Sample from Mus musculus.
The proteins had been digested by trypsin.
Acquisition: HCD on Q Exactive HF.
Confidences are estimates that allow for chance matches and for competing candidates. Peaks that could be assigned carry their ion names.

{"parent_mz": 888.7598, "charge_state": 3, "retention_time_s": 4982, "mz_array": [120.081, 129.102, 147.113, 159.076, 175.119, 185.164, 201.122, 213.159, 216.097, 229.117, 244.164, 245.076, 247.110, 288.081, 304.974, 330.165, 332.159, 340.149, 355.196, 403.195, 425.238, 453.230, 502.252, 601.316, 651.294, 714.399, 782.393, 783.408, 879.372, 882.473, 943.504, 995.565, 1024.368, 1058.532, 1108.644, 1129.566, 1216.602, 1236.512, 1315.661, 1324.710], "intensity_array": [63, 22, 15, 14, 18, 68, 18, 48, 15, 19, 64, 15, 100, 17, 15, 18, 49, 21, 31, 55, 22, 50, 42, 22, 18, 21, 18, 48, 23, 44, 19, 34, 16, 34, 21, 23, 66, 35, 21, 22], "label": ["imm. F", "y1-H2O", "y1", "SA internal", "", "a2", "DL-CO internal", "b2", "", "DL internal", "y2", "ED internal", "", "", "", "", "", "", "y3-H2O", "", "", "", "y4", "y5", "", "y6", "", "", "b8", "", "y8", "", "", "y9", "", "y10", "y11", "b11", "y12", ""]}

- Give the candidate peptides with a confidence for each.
  1. VIFSDDSDLEDLVSADTQLVEEPK - high

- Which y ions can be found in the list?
  y1, y2, y4, y5, y6, y8, y9, y10, y11 and y12.

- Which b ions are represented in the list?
  b2, b8 and b11.

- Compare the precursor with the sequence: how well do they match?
  Theoretical m/z = 888.7640, thus error = -4.7 ppm.

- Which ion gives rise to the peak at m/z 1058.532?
  What appears at m/z 1058.532 is y9, namely the last 9 residues (DTQLVEEPK), charge 1+.